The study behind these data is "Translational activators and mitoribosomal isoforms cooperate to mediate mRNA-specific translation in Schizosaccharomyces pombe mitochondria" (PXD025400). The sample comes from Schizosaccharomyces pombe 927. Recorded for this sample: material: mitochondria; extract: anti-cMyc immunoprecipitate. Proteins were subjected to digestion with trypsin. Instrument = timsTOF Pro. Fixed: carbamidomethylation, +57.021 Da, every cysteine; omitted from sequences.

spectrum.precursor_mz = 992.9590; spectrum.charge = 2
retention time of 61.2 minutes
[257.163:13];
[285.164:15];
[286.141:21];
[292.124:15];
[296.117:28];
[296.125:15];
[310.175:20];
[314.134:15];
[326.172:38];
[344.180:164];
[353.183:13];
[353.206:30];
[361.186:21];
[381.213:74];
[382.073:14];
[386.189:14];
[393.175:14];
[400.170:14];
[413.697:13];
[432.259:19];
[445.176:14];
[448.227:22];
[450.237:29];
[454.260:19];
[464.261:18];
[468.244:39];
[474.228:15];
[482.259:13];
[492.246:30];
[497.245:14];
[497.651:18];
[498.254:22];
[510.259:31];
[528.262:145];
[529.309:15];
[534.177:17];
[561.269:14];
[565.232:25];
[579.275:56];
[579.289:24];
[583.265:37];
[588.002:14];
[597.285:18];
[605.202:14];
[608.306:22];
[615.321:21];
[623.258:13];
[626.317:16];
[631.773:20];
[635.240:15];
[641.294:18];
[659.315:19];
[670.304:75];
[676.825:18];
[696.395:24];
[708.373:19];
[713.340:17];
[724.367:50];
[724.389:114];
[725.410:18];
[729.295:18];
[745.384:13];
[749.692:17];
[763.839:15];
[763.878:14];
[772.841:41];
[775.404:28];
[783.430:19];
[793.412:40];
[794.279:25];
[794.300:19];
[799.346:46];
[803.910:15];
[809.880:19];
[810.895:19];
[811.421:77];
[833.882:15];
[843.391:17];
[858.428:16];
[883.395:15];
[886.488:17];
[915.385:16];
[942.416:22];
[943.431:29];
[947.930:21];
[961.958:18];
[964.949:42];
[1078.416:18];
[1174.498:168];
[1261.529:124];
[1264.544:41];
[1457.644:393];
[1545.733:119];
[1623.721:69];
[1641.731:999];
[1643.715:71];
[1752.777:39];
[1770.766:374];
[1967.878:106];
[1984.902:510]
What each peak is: 310.175 [y2], 381.213 [y3], 583.265 [y5], 670.304 [y6], 799.346 [y7], 1174.498 [y10], 1261.529 [y11], 1457.644 [y13], 772.841 [y14 2+], 1641.731 [y15], 1770.766 [y16], 942.416 [y17 2+], 344.180 [b3], 528.262 [b5], 724.389 [b7], 811.421 [b8], 763.839 [y14-H2O 2+], 1623.721 [y15-H2O], 1752.777 [y16-H2O], 326.172 [b3-H2O], 510.259 [b5-H2O], 793.412 [b8-H2O], 696.395 [a7], 1984.902 [p], 296.125 [int EPS-H2O], 314.134 [int EPS], 468.244 [int PSPVS]
Call: TLEPSPVSPYDESSDAYK, 0.98
Formula: C87H129N19O34
Theoretical neutral mass: 1983.8949 Da
Explained intensity: 69%
Observed mass: 1983.903 Da